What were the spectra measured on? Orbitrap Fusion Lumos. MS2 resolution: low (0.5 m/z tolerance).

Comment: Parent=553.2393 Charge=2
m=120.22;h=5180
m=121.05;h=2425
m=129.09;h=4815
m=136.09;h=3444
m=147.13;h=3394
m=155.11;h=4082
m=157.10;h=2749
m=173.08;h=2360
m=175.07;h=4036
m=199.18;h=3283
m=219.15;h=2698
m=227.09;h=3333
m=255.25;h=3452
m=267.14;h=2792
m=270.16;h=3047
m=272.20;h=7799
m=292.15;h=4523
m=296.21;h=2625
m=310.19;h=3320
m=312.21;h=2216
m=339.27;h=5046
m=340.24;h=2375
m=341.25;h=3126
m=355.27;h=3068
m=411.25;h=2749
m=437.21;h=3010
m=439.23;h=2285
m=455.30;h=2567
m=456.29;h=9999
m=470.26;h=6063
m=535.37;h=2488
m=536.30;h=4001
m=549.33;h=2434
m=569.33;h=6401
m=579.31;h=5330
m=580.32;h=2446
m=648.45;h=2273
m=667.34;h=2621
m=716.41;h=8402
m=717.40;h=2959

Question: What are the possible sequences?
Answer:
1. SGFFVES(ph)PR	99%

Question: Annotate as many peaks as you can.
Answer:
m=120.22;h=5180 immonium F
m=121.05;h=2425 ?
m=129.09;h=4815 ?
m=136.09;h=3444 ?
m=147.13;h=3394 ?
m=155.11;h=4082 ?
m=157.10;h=2749 y1-H2O
m=173.08;h=2360 ?
m=175.07;h=4036 y1
m=199.18;h=3283 ?
m=219.15;h=2698 ?
m=227.09;h=3333 ?
m=255.25;h=3452 ?
m=267.14;h=2792 ?
m=270.16;h=3047 ?
m=272.20;h=7799 y2
m=292.15;h=4523 b3
m=296.21;h=2625 ?
m=310.19;h=3320 ?
m=312.21;h=2216 ?
m=339.27;h=5046 ?
m=340.24;h=2375 ?
m=341.25;h=3126 y3-H3PO4
m=355.27;h=3068 ?
m=411.25;h=2749 a4
m=437.21;h=3010 ?
m=439.23;h=2285 y3 or b4
m=455.30;h=2567 ?
m=456.29;h=9999 ?
m=470.26;h=6063 y4-H3PO4
m=535.37;h=2488 ?
m=536.30;h=4001 ?
m=549.33;h=2434 ?
m=569.33;h=6401 y5-H3PO4
m=579.31;h=5330 ?
m=580.32;h=2446 ?
m=648.45;h=2273 ?
m=667.34;h=2621 y5 or b6
m=716.41;h=8402 y6-H3PO4
m=717.40;h=2959 y6-H3PO4 M+1

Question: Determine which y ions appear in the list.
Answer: y1 and y2.

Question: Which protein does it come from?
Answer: Potassium voltage-gated channel subfamily B member 1 (Kcnb1, Q03717), residues 649 to 657.